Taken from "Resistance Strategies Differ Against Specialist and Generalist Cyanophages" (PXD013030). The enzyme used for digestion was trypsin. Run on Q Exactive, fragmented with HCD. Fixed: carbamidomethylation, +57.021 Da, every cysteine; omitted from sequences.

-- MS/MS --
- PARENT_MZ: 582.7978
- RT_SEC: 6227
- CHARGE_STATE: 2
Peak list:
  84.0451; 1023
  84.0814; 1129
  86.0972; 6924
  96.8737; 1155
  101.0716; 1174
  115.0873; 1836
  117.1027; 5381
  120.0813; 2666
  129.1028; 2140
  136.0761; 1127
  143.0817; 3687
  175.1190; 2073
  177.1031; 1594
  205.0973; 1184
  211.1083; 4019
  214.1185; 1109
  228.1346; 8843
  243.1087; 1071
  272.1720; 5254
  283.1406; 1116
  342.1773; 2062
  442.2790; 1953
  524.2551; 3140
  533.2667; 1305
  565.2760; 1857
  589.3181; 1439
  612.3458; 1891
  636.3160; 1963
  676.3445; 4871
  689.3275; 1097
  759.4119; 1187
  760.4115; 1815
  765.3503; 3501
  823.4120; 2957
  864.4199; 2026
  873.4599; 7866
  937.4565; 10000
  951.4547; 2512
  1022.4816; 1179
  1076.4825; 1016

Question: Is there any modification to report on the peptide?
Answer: Yes. What should be reported: oxidation on M6.

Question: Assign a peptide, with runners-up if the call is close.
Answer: VQNFSM[Oxidation]GLPR - almost certain, 99%

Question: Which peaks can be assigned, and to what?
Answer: 84.0451 is immonium Q-NH3, 86.0972 is immonium L/I, 101.0716 is immonium Q, 120.0813 is immonium F, 175.1190 is y1, 211.1083 is b2-NH3, 228.1346 is b2, 243.1087 is internal-QN, 272.1720 is y2, 342.1773 is b3, 442.2790 is y4, 524.2551 is y9-H2O^2+, 533.2667 is y9^2+, 589.3181 is y5, 612.3458 is y6-CH4SO, 676.3445 is y6, 759.4119 is y7-CH4SO, 823.4120 is y7, 873.4599 is y8-CH4SO, 937.4565 is y8

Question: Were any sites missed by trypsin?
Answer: None.

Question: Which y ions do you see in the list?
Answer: y1, y2, y4, y5, y6, y7, y8 and y9.

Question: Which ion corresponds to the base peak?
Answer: The ion observed at m/z 937.4565 is y8. It represents the last 8 residues (NFSMGLPR), charge 1+.

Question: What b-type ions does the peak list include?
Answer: b2 and b3.